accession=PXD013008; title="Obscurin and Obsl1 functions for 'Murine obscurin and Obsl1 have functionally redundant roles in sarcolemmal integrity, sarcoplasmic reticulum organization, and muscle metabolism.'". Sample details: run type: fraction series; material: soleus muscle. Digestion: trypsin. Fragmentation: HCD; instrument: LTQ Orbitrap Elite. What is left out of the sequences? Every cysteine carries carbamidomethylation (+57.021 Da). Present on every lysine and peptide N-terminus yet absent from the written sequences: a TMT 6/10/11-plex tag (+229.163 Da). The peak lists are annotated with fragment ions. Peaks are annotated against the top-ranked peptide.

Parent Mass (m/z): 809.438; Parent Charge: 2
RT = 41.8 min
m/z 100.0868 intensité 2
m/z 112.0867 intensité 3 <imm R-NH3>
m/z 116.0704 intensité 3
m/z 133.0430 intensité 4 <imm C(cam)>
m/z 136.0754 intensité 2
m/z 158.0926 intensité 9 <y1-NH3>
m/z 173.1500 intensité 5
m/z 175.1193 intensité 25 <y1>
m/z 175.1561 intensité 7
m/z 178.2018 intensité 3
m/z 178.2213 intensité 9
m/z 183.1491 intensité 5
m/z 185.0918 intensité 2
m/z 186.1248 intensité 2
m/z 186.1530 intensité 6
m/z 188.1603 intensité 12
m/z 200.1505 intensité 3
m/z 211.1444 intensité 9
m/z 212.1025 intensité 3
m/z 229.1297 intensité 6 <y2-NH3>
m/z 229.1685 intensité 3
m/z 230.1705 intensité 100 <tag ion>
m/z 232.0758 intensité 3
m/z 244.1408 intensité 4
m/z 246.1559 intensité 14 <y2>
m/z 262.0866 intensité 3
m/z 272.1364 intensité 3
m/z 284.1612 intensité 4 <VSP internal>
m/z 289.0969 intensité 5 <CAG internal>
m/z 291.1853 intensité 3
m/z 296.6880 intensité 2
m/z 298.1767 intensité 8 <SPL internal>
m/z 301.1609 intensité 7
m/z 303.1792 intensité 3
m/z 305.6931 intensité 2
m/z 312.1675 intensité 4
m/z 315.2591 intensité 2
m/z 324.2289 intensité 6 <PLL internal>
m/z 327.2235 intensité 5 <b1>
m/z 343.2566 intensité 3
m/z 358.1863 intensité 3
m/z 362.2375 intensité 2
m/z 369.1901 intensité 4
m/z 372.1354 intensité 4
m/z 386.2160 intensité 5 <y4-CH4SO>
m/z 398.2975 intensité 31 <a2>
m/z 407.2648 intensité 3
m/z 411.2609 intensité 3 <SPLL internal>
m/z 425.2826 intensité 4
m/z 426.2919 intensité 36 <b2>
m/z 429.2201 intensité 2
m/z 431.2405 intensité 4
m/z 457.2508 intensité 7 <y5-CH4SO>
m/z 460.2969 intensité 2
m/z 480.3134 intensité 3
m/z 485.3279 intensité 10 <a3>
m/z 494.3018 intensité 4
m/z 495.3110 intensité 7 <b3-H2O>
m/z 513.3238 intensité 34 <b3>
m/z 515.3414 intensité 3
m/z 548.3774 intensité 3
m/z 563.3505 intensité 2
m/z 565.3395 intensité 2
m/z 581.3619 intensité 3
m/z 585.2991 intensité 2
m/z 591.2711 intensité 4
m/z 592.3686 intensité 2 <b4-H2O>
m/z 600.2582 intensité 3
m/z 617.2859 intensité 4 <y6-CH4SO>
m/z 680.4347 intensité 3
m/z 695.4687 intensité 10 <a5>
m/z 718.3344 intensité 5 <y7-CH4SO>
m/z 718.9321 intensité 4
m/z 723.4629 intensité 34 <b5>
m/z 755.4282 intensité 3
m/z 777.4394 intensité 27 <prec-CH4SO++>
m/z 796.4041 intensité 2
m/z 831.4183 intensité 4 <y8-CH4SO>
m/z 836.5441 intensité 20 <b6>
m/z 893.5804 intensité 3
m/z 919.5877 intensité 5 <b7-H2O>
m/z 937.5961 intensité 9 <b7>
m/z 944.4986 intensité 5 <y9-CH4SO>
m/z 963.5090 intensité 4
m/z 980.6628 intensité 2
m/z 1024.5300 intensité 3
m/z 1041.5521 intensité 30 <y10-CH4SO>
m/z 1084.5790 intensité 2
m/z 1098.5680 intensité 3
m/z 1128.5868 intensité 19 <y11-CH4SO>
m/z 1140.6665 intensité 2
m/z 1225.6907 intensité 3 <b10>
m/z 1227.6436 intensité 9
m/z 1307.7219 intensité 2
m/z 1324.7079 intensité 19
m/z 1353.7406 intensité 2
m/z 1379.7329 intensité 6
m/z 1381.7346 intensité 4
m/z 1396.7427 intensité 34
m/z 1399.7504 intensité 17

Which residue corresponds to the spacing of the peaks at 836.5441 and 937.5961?
The step is 101.0520; threonine (T) has residue mass 101.0477 and matches it.

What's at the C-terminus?
It is arginine (R).

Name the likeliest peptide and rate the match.
1) PVSPLLTCAGM(ox)AR (0.99)